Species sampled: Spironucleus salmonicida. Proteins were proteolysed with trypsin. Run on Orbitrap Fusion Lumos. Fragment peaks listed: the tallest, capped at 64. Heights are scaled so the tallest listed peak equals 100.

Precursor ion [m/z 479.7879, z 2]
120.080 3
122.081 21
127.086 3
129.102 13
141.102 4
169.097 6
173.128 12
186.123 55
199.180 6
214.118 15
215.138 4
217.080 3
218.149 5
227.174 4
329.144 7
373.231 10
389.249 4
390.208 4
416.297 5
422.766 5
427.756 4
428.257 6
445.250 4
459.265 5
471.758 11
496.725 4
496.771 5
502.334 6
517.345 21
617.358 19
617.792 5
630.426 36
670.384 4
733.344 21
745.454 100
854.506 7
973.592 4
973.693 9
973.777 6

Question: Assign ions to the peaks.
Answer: 745.454 (y6), 186.123 (a2), 630.426 (y5), 517.345 (y4), 214.118 (b2), 129.102 (y1-H2O), 373.231 (y6(2+)), 329.144 (b3), 416.297 (y3), 422.766 (y7(2+)), 215.138 (int(LT))

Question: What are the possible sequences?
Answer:
* NVDLTIRK [99%]

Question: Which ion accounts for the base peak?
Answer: The ion at m/z 745.454 is y6, corresponding to the last 6 residues (DLTIRK), charge 1+.

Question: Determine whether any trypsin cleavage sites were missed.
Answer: Cleavage was missed after R7, for a total of 1.